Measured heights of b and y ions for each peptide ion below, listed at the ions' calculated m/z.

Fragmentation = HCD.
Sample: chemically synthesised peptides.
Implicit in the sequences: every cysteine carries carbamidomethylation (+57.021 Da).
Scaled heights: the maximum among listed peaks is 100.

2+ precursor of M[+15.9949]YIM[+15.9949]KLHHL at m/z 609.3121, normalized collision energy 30
132.102	11	y1
269.161	100	y2
311.106	58	b2
406.220	32	y3
424.190	21	b3
454.263	16	y7(2+)
519.304	16	y4
543.765	32	b8(2+)
647.399	21	y5
794.434	32	y6
812.404	16	b6
907.518	53	y7
949.463	21	b7

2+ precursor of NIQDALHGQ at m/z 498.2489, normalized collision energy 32
147.076	11	y1
204.098	9	y2
228.134	41	b2
263.143	2	y5(2+)
341.157	100	y3
356.193	9	b3
384.685	4	y7(2+)
441.227	3	y8(2+)
454.241	20	y4
471.220	1	b4
525.278	30	y5
542.257	1	b5
640.305	68	y6
768.363	91	y7
881.448	2	y8

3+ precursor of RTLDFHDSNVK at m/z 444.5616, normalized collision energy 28
147.113	21	y1
246.181	4	y2
258.156	1	b2
350.175	35	y6(2+)
360.224	1	y3
371.240	4	b3
385.701	10	b6(2+)
423.709	54	y7(2+)
443.214	24	b7(2+)
447.256	11	y4
486.267	100	b4
486.730	18	b8(2+)
543.752	43	b9(2+)
562.283	42	y5
593.286	11	b10(2+)
633.336	34	b5
699.342	9	y6
770.394	3	b6
1086.496	2	b9

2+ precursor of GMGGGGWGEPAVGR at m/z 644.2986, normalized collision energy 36
175.119	8	y1
189.069	8	b2
232.140	18	y2
246.091	3	b3
331.209	6	y3
402.246	3	y4
499.299	100	y5
603.234	3	b7
628.341	10	y6
685.363	83	y7
871.442	22	y8
928.464	18	y9
985.485	16	y10
1042.506	9	y11
1099.528	28	y12

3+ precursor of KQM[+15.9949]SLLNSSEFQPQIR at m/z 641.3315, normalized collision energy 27
175.119	6	y1
257.161	15	b2
288.203	3	y2
302.660	2	b5(2+)
359.202	2	b6(2+)
394.724	4	y6(2+)
404.196	2	b3
416.223	3	b7(2+)
416.262	1	y3
459.739	10	b8(2+)
491.228	2	b4
513.314	100	y4
567.777	3	b10(2+)
604.312	14	b5
641.373	32	y5
705.340	1	b12(2+)
717.396	16	b6
788.441	34	y6
831.439	8	b7
917.484	14	y7
918.471	9	b8
1004.516	7	y8
1005.503	6	b9
1091.548	3	y9
1134.546	12	b10
1205.591	1	y10
1281.614	2	b11
1409.673	2	b12

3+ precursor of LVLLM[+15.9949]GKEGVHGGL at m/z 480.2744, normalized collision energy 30
132.102	29	y1
189.123	2	y2
213.160	51	b2
246.145	3	y3
326.244	6	b3
383.204	24	y4
398.719	2	y8(2+)
427.230	4	y9(2+)
482.272	2	y5
500.748	50	y10(2+)
539.294	9	y6
557.290	59	y11(2+)
597.339	2	b11(2+)
613.832	100	y12(2+)
654.361	4	b13(2+)
663.366	28	y13(2+)
668.336	9	y7
796.431	4	y8
853.453	28	y9
1000.488	16	y10
1113.572	3	y11

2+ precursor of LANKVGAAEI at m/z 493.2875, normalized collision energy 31
132.102	100	y1
185.128	57	b2
261.145	10	y2
299.171	27	b3
332.182	5	y3
427.266	28	b4
427.740	6	b9(2+)
526.335	24	b5
559.309	14	y6
583.356	10	b6
654.393	26	b7
687.404	21	y7
725.430	62	b8
801.446	88	y8
854.473	47	b9
872.484	52	y9

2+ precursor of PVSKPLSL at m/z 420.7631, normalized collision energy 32
132.102	18	y1
197.128	25	b2
219.134	29	y2
255.158	2	b5(2+)
284.160	8	b3
311.700	4	b6(2+)
332.218	5	y3
355.216	1	b7(2+)
412.255	12	b4
429.271	100	y4
509.308	3	b5
557.366	9	y5
622.392	5	b6
644.398	41	y6
709.424	3	b7
743.466	27	y7

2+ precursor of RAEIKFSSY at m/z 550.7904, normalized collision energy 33
182.081	66	y1
228.146	3	b2
269.113	61	y2
299.687	2	b5(2+)
356.145	15	y3
357.188	38	b3
373.221	34	b6(2+)
416.737	44	b7(2+)
460.253	30	b8(2+)
470.272	59	b4
503.214	5	y4
598.367	100	b5
631.309	10	y5
744.393	5	y6
745.436	45	b6
832.468	23	b7
919.500	5	b8
944.472	2	y8

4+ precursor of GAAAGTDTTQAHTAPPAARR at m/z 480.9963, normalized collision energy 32
129.066	57	b2
175.119	16	y1
200.103	86	b3
271.140	14	b4
285.677	5	y5(2+)
326.186	5	y9(3+)
328.162	4	b5
334.204	35	y6(2+)
349.865	2	y10(3+)
369.722	11	y7(2+)
392.551	2	y11(3+)
402.257	2	y3
420.246	24	y8(2+)
426.234	13	y12(3+)
429.209	3	b6
459.916	35	y13(3+)
473.294	2	y4
488.775	44	y9(2+)
498.259	32	y14(3+)
524.294	55	y10(2+)
531.941	27	y15(3+)
550.948	43	y16(3+)
570.347	12	y5
574.627	6	y17(3+)
588.323	49	y11(2+)
638.847	74	y12(2+)
667.400	18	y6
689.371	94	y13(2+)
746.884	100	y14(2+)
797.408	17	y15(2+)
825.919	36	y16(2+)
839.485	5	y8
861.438	4	y17(2+)

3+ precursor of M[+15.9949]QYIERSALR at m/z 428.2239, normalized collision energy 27
175.119	6	y1
276.101	6	b2
288.203	2	y2
301.690	10	y5(2+)
359.240	2	y3
366.212	29	y6(2+)
422.754	67	y7(2+)
439.165	3	b3
446.272	4	y4
504.285	100	y8(2+)
568.315	29	y9(2+)